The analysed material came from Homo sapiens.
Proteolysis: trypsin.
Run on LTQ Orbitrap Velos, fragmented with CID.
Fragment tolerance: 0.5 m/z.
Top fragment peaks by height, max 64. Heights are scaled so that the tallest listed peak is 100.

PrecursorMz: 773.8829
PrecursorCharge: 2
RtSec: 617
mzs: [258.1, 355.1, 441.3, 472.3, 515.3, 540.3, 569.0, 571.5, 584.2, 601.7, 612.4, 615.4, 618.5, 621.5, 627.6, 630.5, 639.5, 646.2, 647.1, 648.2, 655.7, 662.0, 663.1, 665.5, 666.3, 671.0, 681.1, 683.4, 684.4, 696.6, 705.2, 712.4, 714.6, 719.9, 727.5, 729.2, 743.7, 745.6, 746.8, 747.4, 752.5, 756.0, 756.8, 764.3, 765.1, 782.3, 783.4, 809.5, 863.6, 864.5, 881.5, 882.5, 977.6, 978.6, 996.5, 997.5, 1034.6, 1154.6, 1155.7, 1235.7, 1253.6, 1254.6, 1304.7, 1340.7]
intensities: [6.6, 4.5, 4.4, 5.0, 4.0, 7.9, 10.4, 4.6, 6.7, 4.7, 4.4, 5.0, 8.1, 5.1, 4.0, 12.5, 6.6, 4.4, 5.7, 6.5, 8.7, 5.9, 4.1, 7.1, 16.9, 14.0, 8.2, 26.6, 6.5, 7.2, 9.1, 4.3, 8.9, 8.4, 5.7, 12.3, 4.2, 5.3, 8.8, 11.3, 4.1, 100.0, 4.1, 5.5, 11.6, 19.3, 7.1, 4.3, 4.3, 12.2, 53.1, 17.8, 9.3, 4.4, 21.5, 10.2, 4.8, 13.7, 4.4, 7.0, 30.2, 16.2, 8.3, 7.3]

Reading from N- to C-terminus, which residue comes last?
Threonine [T].

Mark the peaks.
881.5 (b9) | 1253.6 (b13) | 683.4 (b7) | 996.5 (b10) | 782.3 (b8) | 882.5 (b9 13C) | 666.3 (y7 or b7-17) | 1254.6 (b13 13C) | 671.0 (b14^2) | 1154.6 (b12) | 864.5 (y9) | 765.1 (precursor-18^2) | 747.4 (y8-18) | 997.5 (b10 13C) | 714.6 (b15^2) | 1304.7 (y13) | 1340.7 (b14) | 783.4 (b8 13C) | 1235.7 (b13-18) | 584.2 (b6) | 684.4 (b7 13C) | 1155.7 (b12 13C) | 863.6 (b9-18)

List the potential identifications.
GGKPDEVVVDGTVSST (99%)

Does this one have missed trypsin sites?
Zero missed sites.

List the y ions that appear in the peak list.
y9 and y13.

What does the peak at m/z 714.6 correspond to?
mz=714.6; ion=b15^2; description=the first 15 residues (GGKPDEVVVDGTVSS), charge 2+